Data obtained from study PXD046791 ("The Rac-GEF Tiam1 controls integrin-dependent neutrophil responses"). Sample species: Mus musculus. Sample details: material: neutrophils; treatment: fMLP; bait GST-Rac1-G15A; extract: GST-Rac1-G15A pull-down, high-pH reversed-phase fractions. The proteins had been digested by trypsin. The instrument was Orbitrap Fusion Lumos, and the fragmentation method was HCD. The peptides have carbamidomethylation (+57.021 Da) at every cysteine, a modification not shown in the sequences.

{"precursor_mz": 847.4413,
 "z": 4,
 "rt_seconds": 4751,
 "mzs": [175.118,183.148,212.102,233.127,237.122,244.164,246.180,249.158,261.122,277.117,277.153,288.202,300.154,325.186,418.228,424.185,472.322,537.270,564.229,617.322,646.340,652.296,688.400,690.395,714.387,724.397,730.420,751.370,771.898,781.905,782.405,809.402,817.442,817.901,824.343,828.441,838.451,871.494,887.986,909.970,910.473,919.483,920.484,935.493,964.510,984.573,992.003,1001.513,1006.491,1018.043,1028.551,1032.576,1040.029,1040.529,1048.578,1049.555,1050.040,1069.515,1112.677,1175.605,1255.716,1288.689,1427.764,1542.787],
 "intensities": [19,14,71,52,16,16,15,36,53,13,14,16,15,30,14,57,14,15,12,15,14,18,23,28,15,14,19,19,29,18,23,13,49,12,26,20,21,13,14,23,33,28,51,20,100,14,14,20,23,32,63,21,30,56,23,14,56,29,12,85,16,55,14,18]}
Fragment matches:
| m/z | ion |
|---|---|
| 175.118 | y1 |
| 288.202 | y2 |
| 472.322 | y4 |
| 935.493 | y8 |
| 1048.578 | y9 |
| 724.397 | y13²⁺ |
| 781.905 | y14²⁺ |
| 838.451 | y15²⁺ |
| 1001.513 | y17²⁺ |
| 1050.040 | y18²⁺ |
| 688.400 | b6 |
| 817.442 | b7 |
| 964.510 | b8 |
| 1175.605 | b10 |
| 1288.689 | b11 |
| 871.494 | y8-CH4SO |
| 984.573 | y9-CH4SO |
| 1112.677 | y10-CH4SO |
| 1018.043 | y18-CH4SO²⁺ |
| 300.154 | int ELG |
| 325.186 | int PNL |
| 424.185 | int PYY |
| 537.270 | int LPYY |
| 652.296 | int PYYID |
| 782.405 | y14²⁺ M+1 |
What it could be:
1. KFELGLEFPNLPYYIDGDVKLTQSM[Oxidation]AIIR (prob. 99%)
PTMs: oxidation on M25
Intensity explained: 44%
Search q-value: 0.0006
Taxon: Schistosoma japonicum